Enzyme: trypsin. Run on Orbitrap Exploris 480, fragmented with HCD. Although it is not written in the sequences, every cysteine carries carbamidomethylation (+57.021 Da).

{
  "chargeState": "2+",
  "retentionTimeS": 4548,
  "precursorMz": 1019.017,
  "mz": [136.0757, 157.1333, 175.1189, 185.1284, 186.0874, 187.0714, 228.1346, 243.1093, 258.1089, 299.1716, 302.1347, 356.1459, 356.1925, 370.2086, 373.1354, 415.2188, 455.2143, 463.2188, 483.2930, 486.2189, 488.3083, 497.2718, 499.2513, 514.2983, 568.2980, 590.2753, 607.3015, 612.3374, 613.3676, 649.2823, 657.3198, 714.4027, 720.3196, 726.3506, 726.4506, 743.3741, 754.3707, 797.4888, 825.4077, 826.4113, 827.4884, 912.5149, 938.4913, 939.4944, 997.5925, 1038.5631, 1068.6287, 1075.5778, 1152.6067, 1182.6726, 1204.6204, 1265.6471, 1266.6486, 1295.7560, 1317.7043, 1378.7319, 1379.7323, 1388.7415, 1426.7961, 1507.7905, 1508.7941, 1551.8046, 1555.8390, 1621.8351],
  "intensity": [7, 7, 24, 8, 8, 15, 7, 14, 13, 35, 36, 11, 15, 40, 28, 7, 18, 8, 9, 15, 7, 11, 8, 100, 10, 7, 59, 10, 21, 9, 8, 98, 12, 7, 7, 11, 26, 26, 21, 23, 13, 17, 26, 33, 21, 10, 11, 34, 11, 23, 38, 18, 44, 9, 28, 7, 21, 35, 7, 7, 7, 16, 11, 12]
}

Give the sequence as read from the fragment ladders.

The precursor is at m/z 1019.017, its charge is 2+, and its neutral mass is 2036.019 Da.

y ions read from the C-terminal end; the starting point is water plus a proton (19.018):
y1 175.1189: +156.1011 = R
y ion 514.2983: +339.1794 = unidentified residues
y ion 613.3676: +99.0693 = V
y ion 726.4506: +113.0830 = L/I
y ion 797.4888: +71.0382 = A
y ion 912.5149: +115.0261 = D
y ion 1075.5778: +163.0629 = Y
y ion 1204.6204: +129.0426 = E
y ion 1317.7043: +113.0839 = L/I
y ion 1388.7415: +71.0372 = A
y ion 1551.8046: +163.0631 = Y
Remainder from the last y ion to MH+: 485.22 = unidentified residues

b series from the N-terminal end, starting value H+ (1.007):
b ion 187.0714: +186.0641 = a gap (could be W, or A + D, or E + G, in either order)
b ion 258.1089: +71.0375 = A
b ion 373.1354: +115.0265 = D
b ion 486.2189: +113.0835 = L/I
b ion 649.2823: +163.0634 = Y
b ion 720.3196: +71.0373 = A

Together the steps give (186.0641 Da)ADLYALEYDALV(339.1794 Da)R, with each open stretch written as its mass. Read L as L or I.

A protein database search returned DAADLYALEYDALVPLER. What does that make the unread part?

DA accounts for the 186.0641 gap (calc. 186.064).
PLE accounts for the 339.1794 gap (calc. 339.179).
Whole peptide: calculated 2036.010 Da, measured 2036.019.

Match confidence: near certain
Assignments:
imm(Y)	136.0757
y1	175.1189
b2	187.0714
b3	258.1089
b4	373.1354
internal-ADLY	463.2188
b5	486.2189
y4-NH3	497.2718
y4	514.2983
y5	613.3676
b6	649.2823
b7	720.3196
y6	726.4506
y7	797.4888
y8	912.5149
y9	1075.5778
y10	1204.6204
y11	1317.7043
y12	1388.7415
y13	1551.8046
Probably mixed in: AINAIEMINAGLIPEEVLK (2+), giving b2 185.1284, b3 299.1716, b4 370.2086, b5 483.2930, y4 488.3083, b6 612.3374, y6 714.4027, b7 743.3741, y7 827.4884, y9 997.5925, y10 1068.6287, y11 1182.6726, y12 1295.7560, y13 1426.7961, y14 1555.8390